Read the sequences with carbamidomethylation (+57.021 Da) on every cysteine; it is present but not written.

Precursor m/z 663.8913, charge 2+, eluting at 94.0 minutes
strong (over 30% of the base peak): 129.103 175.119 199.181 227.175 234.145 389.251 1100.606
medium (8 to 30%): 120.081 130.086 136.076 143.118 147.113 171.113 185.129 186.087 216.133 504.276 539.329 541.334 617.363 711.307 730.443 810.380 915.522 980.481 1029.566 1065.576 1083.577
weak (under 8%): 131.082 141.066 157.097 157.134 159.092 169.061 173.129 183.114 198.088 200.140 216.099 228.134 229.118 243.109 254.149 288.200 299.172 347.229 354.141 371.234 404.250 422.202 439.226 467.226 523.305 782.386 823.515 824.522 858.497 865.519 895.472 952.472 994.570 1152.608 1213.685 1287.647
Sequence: IIANGQLLDTLR
Assignment confidence: 99%
PTMs: none | Calculated monoisotopic mass: 1325.7667 Da | Error: +1.0 ppm | Share of listed intensity explained: 53% | Order taken from the database: none
Interpreted peaks: 157.134 internal-IA-28, 175.119 y1, 185.129 internal-IA, 186.087 internal-AN, 199.181 a2, 227.175 b2, 229.118 internal-LD, 243.109 internal-ANG, 288.200 y2, 299.172 internal-IAN, 371.234 y3-18, 389.251 y3, 504.276 y4, 617.363 y5, 730.443 y6, 858.497 y7, 915.522 y8, 1029.566 y9, 1083.577 y10-17, 1100.606 y10, 1213.685 y11
Probable co-eluting peptide: RDFYEVLGLSK, 2+, precursor 663.86. Ions: 147.113 y1, 234.145 y2, 347.229 y3, 404.250 y4, 711.307 b5, 810.380 b6, 980.481 b8

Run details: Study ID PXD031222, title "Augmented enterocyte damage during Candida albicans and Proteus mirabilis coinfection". The study covers Candida albicans and Proteus mirabilis HI4320. Digest: trypsin. Instrument of acquisition: Q Exactive HF.